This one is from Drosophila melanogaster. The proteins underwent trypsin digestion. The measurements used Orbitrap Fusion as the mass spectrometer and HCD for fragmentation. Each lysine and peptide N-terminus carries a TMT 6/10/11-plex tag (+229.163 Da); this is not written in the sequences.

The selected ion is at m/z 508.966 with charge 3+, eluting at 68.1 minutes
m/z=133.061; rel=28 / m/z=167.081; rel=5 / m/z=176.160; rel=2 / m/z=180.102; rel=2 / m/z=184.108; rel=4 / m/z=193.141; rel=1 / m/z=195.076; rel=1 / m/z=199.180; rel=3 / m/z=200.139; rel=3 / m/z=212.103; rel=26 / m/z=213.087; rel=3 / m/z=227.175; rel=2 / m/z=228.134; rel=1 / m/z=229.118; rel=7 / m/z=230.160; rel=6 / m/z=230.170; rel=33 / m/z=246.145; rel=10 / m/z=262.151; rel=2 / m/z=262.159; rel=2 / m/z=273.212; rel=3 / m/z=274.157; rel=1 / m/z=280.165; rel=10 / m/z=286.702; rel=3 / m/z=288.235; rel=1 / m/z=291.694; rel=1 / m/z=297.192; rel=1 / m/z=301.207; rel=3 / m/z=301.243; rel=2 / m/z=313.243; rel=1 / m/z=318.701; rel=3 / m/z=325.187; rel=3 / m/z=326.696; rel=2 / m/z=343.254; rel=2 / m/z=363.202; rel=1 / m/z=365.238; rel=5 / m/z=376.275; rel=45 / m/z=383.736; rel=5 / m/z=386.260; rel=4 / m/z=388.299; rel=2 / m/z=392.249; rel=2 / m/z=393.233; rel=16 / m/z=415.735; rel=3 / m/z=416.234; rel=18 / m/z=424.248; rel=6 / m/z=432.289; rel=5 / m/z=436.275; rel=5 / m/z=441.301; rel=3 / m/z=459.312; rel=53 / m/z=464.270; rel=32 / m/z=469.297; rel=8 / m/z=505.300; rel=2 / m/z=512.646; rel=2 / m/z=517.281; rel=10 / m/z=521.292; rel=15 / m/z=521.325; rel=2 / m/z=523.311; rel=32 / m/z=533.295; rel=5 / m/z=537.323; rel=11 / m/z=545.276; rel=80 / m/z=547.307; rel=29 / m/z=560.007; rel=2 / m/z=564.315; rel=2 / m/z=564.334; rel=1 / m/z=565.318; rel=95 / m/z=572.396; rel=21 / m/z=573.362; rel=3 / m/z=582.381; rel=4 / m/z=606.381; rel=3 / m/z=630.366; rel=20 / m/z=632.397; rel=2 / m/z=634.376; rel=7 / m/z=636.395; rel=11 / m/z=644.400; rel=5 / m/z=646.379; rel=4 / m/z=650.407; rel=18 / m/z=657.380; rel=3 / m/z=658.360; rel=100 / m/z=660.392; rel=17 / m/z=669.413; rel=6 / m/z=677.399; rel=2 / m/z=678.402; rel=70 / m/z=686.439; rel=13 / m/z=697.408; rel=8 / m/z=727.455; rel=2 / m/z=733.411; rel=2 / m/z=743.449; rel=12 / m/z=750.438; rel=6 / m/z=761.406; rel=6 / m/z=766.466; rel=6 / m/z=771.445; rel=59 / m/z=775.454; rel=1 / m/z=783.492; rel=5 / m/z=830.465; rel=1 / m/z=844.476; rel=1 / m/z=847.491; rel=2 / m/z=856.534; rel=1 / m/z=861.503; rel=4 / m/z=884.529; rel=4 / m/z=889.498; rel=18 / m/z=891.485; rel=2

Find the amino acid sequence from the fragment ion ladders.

The 3+ precursor at m/z 508.966 corresponds to a neutral mass of 1523.876 Da.

With water plus a proton (19.018) as the starting point, the y ladder from the C-terminus reads:
y1 376.275: +357.257 = K(+229.16)
y2 523.311: +147.036 = M(+15.99)
y3 636.395: +113.084 = L/I
y4 750.438: +114.043 = N
y5 847.491: +97.053 = P
The gap from the last y ion to the whole peptide (MH+) is 677.39, which corresponds to a gap (residues unknown)

b ions in order from the N-terminus, measured from a proton (1.007):
b1 393.233: +392.226 = Y with the terminal +229.16
b2 464.270: +71.037 = A
b3 565.318: +101.048 = T
b4 678.402: +113.084 = L/I
b5 775.454: +97.052 = P
b6 889.498: +114.044 = N
Gap from the last b ion to MH+ - H2O: 617.37 = a gap (residues unknown)

Assigned peptide YATLPNIM(ox)K, theoretical mass 1523.879 Da. The masses do not tell L from I, so that choice is not read from the ladders.

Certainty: 99%
Interpreted peaks: y(1) = 376.28; y(2) = 523.31; y(2)²⁺ = 262.16; y(3) = 636.40; y(3)²⁺ = 318.70; y(4) = 750.44; y(5) = 847.49; y(5)²⁺ = 424.25; b(1) = 393.23; b(2) = 464.27; b(3) = 565.32; b(4) = 678.40; b(5) = 775.45; b(6) = 889.50; y(2)-CH4SO = 459.31; y(2)-H2O = 505.30; y(2)-CH4SO²⁺ = 230.16; y(3)-CH4SO = 572.40; y(3)-CH4SO²⁺ = 286.70; y(4)-CH4SO = 686.44; y(4)-NH3 = 733.41; y(5)-CH4SO = 783.49; y(5)-NH3 = 830.47; y(5)-CH4SO²⁺ = 392.25; y(5)-NH3²⁺ = 415.74; b(3)-H2O = 547.31; b(4)-H2O = 660.39; a(1) = 365.24; a(2) = 436.28; a(3) = 537.32; a(4) = 650.41; a(6) = 861.50; LPN internal = 325.19; whole tag = 230.17